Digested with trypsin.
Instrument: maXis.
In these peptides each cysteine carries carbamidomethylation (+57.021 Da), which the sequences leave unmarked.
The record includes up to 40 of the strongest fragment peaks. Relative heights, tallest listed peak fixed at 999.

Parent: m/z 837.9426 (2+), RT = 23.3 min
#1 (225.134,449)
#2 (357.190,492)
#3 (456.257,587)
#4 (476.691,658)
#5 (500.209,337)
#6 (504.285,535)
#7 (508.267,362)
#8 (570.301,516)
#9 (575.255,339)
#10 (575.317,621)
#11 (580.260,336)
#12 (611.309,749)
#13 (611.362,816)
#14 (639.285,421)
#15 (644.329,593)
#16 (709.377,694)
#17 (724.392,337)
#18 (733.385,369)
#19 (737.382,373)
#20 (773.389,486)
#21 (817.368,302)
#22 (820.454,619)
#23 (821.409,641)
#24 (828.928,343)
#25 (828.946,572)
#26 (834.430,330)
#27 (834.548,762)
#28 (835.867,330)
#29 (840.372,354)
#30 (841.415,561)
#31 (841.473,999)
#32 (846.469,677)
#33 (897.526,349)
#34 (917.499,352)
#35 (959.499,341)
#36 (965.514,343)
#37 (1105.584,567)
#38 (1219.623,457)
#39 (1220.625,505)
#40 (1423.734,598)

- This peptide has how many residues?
  The peptide is 15 residues long.

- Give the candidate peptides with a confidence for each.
  KNNVNTSALTQSEIR - 99%

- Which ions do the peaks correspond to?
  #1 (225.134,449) [b_2-H2O]
#2 (357.190,492) [b_3]
#3 (456.257,587) [b_4]
#4 (476.691,658) [unassigned]
#5 (500.209,337) [unassigned]
#6 (504.285,535) [y_4]
#7 (508.267,362) [unassigned]
#8 (570.301,516) [b_5]
#9 (575.255,339) [unassigned]
#10 (575.317,621) [unassigned]
#11 (580.260,336) [unassigned]
#12 (611.309,749) [unassigned]
#13 (611.362,816) [unassigned]
#14 (639.285,421) [unassigned]
#15 (644.329,593) [unassigned]
#16 (709.377,694) [unassigned]
#17 (724.392,337) [unassigned]
#18 (733.385,369) [y_6]
#19 (737.382,373) [unassigned]
#20 (773.389,486) [unassigned]
#21 (817.368,302) [unassigned]
#22 (820.454,619) [unassigned]
#23 (821.409,641) [unassigned]
#24 (828.928,343) [p-H2O++]
#25 (828.946,572) [unassigned]
#26 (834.430,330) [unassigned]
#27 (834.548,762) [unassigned]
#28 (835.867,330) [unassigned]
#29 (840.372,354) [unassigned]
#30 (841.415,561) [unassigned]
#31 (841.473,999) [unassigned]
#32 (846.469,677) [y_7]
#33 (897.526,349) [unassigned]
#34 (917.499,352) [y_8]
#35 (959.499,341) [unassigned]
#36 (965.514,343) [unassigned]
#37 (1105.584,567) [y_10]
#38 (1219.623,457) [y_11]
#39 (1220.625,505) [y_11 iso1]
#40 (1423.734,598) [unassigned]

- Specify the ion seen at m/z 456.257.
  Peak at m/z 456.257, assigned b_4: the first 4 residues (KNNV), charge 1+.

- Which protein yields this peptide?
  Pre-mRNA-processing-splicing factor 8A (PRP8A, Q9SSD2), residues 2018 to 2032; number of other genes with the same peptide: 5.

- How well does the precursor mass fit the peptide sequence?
  With a calculated m/z of 837.9421, the error comes to +0.6 ppm.

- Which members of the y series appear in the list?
  y4, y6, y7, y8, y10 and y11.